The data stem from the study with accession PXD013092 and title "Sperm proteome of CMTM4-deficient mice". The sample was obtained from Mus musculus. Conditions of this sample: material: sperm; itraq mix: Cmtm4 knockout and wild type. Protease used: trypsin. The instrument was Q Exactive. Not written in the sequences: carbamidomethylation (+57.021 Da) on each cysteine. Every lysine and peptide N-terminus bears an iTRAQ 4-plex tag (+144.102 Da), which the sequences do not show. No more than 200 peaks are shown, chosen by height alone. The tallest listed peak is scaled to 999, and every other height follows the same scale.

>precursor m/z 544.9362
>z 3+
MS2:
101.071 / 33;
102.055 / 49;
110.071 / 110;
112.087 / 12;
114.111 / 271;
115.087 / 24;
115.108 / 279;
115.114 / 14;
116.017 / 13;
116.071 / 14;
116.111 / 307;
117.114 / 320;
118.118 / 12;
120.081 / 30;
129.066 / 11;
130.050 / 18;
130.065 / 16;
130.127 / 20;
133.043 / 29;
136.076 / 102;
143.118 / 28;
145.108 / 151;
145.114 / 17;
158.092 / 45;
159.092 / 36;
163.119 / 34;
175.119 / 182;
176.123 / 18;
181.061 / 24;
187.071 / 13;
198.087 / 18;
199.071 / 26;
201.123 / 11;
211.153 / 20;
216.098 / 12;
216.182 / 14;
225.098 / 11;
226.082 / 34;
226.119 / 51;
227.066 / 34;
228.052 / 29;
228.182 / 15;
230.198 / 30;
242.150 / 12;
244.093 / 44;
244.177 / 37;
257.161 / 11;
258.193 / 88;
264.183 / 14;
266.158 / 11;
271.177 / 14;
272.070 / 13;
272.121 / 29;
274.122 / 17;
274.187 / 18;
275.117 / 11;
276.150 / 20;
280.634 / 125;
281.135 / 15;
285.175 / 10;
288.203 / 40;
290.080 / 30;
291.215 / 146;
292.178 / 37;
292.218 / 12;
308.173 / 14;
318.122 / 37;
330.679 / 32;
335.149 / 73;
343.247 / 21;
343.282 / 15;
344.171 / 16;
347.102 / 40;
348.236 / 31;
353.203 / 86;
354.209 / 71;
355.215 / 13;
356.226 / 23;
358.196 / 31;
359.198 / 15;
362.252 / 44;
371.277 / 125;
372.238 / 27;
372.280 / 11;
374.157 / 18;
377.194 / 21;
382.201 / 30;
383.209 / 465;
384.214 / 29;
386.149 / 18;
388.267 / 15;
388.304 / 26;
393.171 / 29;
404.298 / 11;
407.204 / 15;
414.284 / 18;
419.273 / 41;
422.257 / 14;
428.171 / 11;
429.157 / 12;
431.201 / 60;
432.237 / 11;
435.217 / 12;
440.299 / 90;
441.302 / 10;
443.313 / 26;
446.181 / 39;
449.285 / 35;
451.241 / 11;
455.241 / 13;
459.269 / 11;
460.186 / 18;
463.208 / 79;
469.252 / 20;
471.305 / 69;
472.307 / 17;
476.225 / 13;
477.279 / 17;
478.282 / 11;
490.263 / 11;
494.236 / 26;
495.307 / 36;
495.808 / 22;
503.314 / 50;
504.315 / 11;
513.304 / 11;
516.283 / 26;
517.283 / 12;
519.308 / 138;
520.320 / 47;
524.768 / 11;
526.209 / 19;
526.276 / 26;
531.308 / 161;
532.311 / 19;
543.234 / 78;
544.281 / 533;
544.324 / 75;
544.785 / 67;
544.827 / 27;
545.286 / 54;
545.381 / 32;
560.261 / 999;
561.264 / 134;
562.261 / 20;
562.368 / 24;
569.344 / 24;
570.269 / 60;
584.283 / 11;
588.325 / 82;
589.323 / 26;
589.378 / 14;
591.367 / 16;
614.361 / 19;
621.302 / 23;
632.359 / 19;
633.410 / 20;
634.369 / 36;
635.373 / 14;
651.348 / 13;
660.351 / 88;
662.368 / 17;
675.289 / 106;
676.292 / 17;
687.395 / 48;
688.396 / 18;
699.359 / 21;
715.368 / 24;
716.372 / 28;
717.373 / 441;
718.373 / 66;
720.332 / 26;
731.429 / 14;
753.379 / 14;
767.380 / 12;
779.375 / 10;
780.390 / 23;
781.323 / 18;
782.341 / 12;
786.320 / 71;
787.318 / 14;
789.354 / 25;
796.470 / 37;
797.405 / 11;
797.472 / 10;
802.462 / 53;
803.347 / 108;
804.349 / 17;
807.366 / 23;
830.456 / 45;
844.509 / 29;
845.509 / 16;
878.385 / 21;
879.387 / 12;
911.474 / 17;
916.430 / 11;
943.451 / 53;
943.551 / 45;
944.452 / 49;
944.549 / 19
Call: LLCEGLQDPQCR
Probability correct: 0.99
PTMs: only the fixed ones
Formula: C64[13C]3H113N20[15N]O22S2
Mass error: -0.8 ppm
Share of listed intensity explained: 52%
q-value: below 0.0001
Observed mass: 1631.787 Da
Residues whose order the peaks leave open: none
Peak identities:
imm(Q): 101.071
imm(E): 102.055
imm(R-NH3): 112.087
tag reporter: 114.111
tag reporter: 115.108
tag reporter: 115.114
tag reporter: 116.111
tag reporter: 117.114
tag reporter iso1: 118.118
imm(C(cam)): 133.043
intact tag: 145.108
y1-NH3: 158.092
y1: 175.119
y1 iso1: 176.123
EG internal: 187.071
QD-CO internal: 216.098
PQ internal: 226.119
a1: 230.198
LQ internal: 242.150
QD internal: 244.093
b1: 258.193
CE-H2O internal: 272.070
y4-NH3^2: 272.121
LC internal: 274.122
y4^2: 280.634
y4^2 iso1: 281.135
CE internal: 290.080
y2-NH3: 318.122
y2: 335.149
a2: 343.282
CEG internal: 347.102
b2: 371.277
b2 iso1: 372.280
PQC internal: 386.149
y6-H2O^2: 393.171
y3-NH3: 446.181
LCEG internal: 460.186
y3: 463.208
a3: 503.314
a3 iso1: 504.315
b3: 531.308
b3 iso1: 532.311
y4-NH3: 543.234
y4: 560.261
y4 iso1: 561.264
a4: 632.359
b4: 660.351
y5: 675.289
y5 iso1: 676.292
b5-H2O: 699.359
b5: 717.373
b5 iso1: 718.373
y6-NH3: 786.320
y6-NH3 iso1: 787.318
a6: 802.462
y6: 803.347
y6 iso1: 804.349
b6: 830.456
y7: 916.430